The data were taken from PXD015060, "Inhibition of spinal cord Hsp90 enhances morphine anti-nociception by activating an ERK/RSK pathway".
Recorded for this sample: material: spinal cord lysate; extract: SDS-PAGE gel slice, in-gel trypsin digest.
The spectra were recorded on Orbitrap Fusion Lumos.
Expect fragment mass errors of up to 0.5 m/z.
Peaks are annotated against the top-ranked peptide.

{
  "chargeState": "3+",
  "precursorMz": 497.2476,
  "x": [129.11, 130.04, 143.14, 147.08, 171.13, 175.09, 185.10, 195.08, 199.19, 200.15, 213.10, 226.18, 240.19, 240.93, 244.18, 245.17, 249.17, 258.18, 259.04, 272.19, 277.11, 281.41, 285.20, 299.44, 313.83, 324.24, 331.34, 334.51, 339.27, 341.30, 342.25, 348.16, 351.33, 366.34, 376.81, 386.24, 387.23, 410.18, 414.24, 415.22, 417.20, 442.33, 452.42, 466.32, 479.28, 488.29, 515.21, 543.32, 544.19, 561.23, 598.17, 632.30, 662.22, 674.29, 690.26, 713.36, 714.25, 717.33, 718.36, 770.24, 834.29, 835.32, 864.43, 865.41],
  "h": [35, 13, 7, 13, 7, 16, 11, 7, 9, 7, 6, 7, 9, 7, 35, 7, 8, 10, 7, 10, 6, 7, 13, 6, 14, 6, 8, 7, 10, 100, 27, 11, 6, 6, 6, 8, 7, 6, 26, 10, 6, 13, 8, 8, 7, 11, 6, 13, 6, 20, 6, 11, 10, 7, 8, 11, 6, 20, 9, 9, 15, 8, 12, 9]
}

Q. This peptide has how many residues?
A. 13 residues.

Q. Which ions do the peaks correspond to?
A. 147.08 -> y1 +K, 244.18 -> y2 +P, 341.30 -> y3 +P, 171.13 -> y3²⁺, 442.33 -> y4 +T, 543.32 -> y5 +T, 713.36 -> y7 +GI, 285.20 -> b2 +RQ, 143.14 -> b2²⁺, 414.24 -> b3 +E, 561.23 -> b4 +M(ox), 690.26 -> b5 +E, 834.29 -> b7 +SG, 226.18 -> y2-H2O, 324.24 -> y3-NH3, 386.24 -> a3, 129.11 -> a1 or y1-H2O, 272.19 -> y5²⁺ or b4-H2O²⁺, 415.22 -> b3 isotope, 714.25 -> y7 isotope, 835.32 -> b7 isotope

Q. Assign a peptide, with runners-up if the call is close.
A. RQEM(ox)ESGITTPPK [99%]

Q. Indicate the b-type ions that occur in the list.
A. b2, b3, b4, b5 and b7.

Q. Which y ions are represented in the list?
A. y1, y2, y3, y4, y5 and y7.

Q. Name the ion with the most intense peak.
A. The peak at m/z 341.30 comes from y3, that is, the last 3 residues (PPK), charge 1+.

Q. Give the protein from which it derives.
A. Neurofibromin (Nf1, Q04690), residues 2558 to 2570.